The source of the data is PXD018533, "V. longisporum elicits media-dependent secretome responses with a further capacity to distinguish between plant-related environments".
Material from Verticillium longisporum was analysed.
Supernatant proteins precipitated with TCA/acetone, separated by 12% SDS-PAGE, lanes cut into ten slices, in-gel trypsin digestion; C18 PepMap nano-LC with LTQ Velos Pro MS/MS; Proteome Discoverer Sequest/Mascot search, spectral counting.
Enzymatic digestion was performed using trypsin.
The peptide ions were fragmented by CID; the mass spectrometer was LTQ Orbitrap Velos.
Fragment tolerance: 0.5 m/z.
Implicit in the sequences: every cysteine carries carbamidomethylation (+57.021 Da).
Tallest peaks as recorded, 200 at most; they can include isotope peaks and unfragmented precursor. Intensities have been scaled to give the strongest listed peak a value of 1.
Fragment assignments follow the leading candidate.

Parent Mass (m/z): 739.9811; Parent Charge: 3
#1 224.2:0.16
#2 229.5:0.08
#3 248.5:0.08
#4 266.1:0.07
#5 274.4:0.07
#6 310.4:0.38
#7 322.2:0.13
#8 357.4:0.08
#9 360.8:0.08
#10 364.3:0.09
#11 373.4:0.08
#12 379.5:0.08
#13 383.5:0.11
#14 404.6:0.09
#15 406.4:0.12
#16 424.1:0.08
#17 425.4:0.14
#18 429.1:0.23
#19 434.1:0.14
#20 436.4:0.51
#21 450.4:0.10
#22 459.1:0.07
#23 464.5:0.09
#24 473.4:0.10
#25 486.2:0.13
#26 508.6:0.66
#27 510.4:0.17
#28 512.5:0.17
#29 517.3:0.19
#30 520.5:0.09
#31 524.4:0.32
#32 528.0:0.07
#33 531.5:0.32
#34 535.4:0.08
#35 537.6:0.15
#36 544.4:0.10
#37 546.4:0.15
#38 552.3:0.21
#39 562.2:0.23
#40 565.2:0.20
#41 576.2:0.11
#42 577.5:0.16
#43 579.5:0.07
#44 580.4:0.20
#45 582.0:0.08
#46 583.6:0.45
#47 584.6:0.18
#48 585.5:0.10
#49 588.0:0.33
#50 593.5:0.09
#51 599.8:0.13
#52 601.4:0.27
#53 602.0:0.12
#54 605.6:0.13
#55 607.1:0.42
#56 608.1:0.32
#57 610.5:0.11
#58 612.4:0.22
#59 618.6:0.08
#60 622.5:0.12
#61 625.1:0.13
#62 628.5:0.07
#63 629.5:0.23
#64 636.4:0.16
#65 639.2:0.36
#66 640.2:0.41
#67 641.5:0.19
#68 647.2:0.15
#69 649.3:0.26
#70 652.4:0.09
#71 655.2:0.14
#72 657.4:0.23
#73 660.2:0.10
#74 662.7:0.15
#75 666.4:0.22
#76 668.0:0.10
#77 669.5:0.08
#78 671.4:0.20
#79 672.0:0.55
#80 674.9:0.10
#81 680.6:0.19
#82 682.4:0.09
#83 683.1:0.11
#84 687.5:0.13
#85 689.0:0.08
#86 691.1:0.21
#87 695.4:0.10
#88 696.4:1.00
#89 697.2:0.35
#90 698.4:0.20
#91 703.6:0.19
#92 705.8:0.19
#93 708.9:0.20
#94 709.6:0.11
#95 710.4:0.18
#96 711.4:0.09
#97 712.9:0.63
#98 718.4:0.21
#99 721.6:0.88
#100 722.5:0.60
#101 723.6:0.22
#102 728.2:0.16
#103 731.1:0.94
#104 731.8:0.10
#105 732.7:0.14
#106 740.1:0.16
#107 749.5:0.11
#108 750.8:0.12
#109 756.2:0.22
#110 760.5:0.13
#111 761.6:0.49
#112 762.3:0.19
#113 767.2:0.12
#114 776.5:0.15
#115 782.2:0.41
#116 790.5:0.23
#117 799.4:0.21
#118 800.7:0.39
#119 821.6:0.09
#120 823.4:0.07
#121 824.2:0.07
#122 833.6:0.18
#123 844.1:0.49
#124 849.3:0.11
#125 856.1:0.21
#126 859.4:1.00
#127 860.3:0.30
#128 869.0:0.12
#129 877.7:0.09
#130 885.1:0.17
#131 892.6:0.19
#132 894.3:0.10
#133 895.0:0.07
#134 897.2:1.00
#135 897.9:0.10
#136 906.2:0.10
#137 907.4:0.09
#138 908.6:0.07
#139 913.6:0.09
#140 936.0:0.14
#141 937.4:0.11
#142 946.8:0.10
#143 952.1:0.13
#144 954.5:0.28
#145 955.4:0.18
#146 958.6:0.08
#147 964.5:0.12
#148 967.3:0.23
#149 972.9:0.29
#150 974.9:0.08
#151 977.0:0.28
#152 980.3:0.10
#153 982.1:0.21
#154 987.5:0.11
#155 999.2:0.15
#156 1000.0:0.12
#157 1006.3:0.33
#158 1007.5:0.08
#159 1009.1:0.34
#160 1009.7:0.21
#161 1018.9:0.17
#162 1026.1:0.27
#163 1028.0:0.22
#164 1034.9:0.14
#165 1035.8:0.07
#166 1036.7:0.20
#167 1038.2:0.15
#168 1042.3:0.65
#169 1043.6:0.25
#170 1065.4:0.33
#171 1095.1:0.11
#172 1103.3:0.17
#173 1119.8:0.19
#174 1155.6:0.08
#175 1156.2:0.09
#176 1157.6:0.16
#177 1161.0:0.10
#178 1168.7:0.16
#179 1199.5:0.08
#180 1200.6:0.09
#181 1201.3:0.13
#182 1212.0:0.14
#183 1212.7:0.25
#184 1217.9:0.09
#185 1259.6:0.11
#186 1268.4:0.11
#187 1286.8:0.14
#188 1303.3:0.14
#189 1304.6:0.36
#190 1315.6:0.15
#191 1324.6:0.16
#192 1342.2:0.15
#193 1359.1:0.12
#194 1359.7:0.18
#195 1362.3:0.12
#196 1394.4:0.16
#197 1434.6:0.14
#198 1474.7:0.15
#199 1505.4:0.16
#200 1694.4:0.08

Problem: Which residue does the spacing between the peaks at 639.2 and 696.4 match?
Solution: The residue mass of glycine (G) is 57.0, which matches the gap of 57.2.

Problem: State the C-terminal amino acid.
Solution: It is lysine (K).

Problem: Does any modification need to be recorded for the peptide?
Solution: None to report.

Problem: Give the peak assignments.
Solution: [(897.2, "b(16)++"), (859.4, "y(7)"), (696.4, "y(6)"), (761.6, "b(13)++"), (607.1, "b(11)++"), (310.4, "y(2)"), (639.2, "y(5)"), (1065.4, "b(10)"), (1006.3, "y(8)"), (524.4, "y(4)"), (860.3, "y(7) isotope"), (1036.7, "b(18)++"), (1359.7, "b(12)"), (577.5, "y(9)++"), (535.4, "b(5)")]

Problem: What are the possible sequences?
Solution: CEASSSSLNEFFYGDVDYK (confidence 0.99)

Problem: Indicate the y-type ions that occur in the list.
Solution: y2, y4, y5, y6, y7, y8 and y9.